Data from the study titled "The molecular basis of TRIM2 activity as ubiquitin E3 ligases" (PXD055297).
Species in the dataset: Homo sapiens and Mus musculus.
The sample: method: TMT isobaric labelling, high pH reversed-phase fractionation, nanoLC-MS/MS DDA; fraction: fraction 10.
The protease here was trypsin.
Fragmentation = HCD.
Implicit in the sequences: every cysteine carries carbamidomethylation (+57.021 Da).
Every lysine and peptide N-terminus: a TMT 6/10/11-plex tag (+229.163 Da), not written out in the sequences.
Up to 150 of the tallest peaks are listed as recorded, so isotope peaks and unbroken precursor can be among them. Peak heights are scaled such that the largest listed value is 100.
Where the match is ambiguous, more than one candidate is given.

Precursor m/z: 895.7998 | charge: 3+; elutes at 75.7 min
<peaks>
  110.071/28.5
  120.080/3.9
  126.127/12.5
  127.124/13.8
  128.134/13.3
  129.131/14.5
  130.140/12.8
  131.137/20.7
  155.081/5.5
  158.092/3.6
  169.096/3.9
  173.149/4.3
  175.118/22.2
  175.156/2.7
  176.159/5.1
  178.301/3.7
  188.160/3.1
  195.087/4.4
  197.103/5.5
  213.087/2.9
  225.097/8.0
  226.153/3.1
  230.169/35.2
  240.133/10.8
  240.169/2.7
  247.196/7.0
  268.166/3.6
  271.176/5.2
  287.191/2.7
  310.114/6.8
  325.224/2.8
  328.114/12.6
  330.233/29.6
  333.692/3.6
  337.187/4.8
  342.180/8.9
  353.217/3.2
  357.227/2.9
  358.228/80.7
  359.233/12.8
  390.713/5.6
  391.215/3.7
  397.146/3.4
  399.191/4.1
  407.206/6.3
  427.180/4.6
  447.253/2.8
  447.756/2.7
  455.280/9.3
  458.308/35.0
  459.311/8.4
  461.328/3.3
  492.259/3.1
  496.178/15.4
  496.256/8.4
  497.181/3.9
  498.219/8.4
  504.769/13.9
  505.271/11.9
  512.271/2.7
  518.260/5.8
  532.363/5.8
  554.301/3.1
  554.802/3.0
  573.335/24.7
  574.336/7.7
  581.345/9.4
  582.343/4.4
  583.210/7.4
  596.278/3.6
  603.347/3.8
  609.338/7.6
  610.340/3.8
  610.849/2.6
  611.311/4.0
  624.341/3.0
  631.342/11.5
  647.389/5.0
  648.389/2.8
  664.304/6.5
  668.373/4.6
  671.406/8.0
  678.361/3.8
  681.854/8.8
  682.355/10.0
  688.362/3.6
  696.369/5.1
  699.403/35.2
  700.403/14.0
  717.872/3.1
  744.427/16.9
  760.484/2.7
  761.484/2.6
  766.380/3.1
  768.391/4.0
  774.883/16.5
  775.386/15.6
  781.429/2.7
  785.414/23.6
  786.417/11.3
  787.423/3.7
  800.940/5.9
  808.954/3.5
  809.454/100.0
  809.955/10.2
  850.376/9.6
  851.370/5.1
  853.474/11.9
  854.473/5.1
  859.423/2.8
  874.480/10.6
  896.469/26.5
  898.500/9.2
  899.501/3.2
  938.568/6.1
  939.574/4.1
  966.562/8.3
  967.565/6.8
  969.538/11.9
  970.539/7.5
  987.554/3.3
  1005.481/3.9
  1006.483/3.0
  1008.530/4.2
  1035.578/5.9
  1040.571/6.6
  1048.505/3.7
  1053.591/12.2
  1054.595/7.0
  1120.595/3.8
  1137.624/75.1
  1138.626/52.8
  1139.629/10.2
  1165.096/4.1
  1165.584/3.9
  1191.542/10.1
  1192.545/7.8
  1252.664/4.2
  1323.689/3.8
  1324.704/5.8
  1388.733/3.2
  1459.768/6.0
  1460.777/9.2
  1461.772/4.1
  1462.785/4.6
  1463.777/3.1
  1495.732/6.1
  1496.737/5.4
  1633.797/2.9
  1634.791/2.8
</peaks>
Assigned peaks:
m/z 175.118: y1 +R
m/z 458.308: y4 +VAL
m/z 573.335: y5 +D
m/z 688.362: y6 +D
m/z 785.414: y7 +P
m/z 898.500: y8 +L
m/z 969.538: y9 +A
m/z 1040.571: y10 +A
m/z 1137.624: y11 +P
m/z 1252.664: y12 +D
m/z 1323.689: y13 +A
m/z 1495.732: y15 +GD
m/z 358.228: b1 +Q
m/z 455.280: b2 +P
m/z 699.403: b4 +PF
m/z 853.474: b6 +PG
m/z 966.562: b7 +L
m/z 1053.591: b8 +S
m/z 624.341: b10^2 +HG
m/z 681.854: b11^2 +D
m/z 774.883: b13^2 +AD
m/z 158.092: y1-NH3
m/z 271.176: y2-NH3
m/z 768.391: y7-NH3
m/z 512.271: y10-NH3^2
m/z 1120.595: y11-NH3
m/z 1035.578: b8-H2O
m/z 766.380: b13-NH3^2
m/z 330.233: a1
m/z 671.406: a4
m/z 938.568: a7
m/z 155.081: int. PG
m/z 169.096: int. PA
m/z 195.087: int. HG
m/z 197.103: int. SH-CO
m/z 213.087: int. DP
m/z 225.097: int. SH
m/z 240.133: int. PAA
m/z 268.166: int. PGL
m/z 310.114: int. HGD
m/z 328.114: int. PDD
m/z 342.180: int. PPF
m/z 353.217: int. PAAL
m/z 397.146: int. SHGD
m/z 427.180: int. PDDV
m/z 492.259: int. PGLSH
m/z 496.256: int. PPFPG
m/z 498.219: int. PDDVA
m/z 609.338: int. PPFPGL
m/z 110.071: immonium H
m/z 120.080: immonium F
m/z 230.169: cleaved tag
m/z 126.127: tag reporter
m/z 127.124: tag reporter
m/z 128.134: tag reporter
m/z 129.131: tag reporter
m/z 130.140: tag reporter
m/z 131.137: tag reporter
m/z 359.233: b1 13C
m/z 459.311: y4 13C
m/z 574.336: y5 13C
m/z 610.340: int. PPFPGL 13C
m/z 682.355: b11^2 13C
m/z 700.403: b4 13C
m/z 775.386: b13^2 13C
m/z 786.417: y7 13C
m/z 787.423: y7 13C2
m/z 854.473: b6 13C
m/z 899.501: y8 13C
m/z 939.574: a7 13C
m/z 967.565: b7 13C
m/z 970.539: y9 13C
m/z 1054.595: b8 13C
m/z 1138.626: y11 13C
m/z 1139.629: y11 13C2
m/z 1496.737: y15 13C
Top hit: QPPFPGLSHGDADPAALPDDVALR, very high, 99%
PTMs: only the fixed ones; Elemental formula: C117[13C]4H186N31[15N]O37; Calculated monoisotopic mass: 2684.3761 Da; Mass error: +0.5 ppm; Backbone bonds with an ion: 19 of 23; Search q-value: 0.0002; Species: Mus musculus; Observed mass: 2684.378 Da; Order taken from the database: P3-F4, P5-G6, V21-L23